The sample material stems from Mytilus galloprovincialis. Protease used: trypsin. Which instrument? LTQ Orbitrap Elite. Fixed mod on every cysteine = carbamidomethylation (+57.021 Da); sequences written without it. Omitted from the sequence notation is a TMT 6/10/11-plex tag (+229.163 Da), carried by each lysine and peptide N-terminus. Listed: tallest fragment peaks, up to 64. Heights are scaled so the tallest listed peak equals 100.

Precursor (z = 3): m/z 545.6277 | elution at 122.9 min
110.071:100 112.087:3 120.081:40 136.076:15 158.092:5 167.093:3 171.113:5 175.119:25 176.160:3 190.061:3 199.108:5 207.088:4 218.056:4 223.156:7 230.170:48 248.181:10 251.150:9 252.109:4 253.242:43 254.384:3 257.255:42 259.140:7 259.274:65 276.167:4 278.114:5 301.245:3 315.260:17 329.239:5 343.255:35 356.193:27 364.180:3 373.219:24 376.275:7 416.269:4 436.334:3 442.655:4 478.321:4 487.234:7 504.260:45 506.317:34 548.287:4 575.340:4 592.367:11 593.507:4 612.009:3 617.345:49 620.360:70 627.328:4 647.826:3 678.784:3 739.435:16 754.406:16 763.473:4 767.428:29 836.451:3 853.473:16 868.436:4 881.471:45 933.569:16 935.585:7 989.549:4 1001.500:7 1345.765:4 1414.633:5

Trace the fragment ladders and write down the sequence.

The precursor, m/z 545.6277 with charge state 3+, has neutral mass 1633.861 Da.

y-ion ladder, read starting at the C-terminus, from H2O plus a proton (19.018):
y1 175.119: +156.101 = R
y2 276.167: +101.048 = T
y3 373.219: +97.052 = P
y4 504.260: +131.041 = M
y5 617.345: +113.085 = L/I
y6 754.406: +137.061 = H
Spacing between the final y ion and MH+: 880.46 = an open gap

b fragments, read from the N-terminus, starting with one proton (1.007):
b1 343.255: +342.248 = L/I with the terminal +229.16
b2 506.317: +163.062 = Y
b3 620.360: +114.043 = N
b4 767.428: +147.068 = F
b5 881.471: +114.043 = N

The matching peptide is IYNFNHLMPTR; 1633.860 Da is its calculated mass. Caveat: nothing in these steps tells L from I.

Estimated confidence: 99%
Fragment assignments: [(110.071, "immonium H"), (112.087, "immonium R-NH3"), (120.081, "immonium F"), (136.076, "immonium Y"), (158.092, "y(1)-NH3"), (171.113, "PT-CO internal"), (175.119, "y(1)"), (199.108, "PT internal"), (223.156, "HL-CO internal"), (230.170, "tag ion"), (251.150, "HL internal"), (252.109, "NH internal"), (259.140, "y(2)-NH3"), (276.167, "y(2)"), (278.114, "YN internal"), (315.260, "a(1)"), (343.255, "b(1)"), (356.193, "y(3)-NH3"), (373.219, "y(3)"), (478.321, "a(2)"), (487.234, "y(4)-NH3"), (504.260, "y(4)"), (506.317, "b(2)"), (592.367, "a(3)"), (617.345, "y(5)"), (620.360, "b(3)"), (739.435, "a(4)"), (754.406, "y(6)"), (767.428, "b(4)"), (853.473, "a(5)"), (881.471, "b(5)"), (1001.500, "b(6)-NH3")]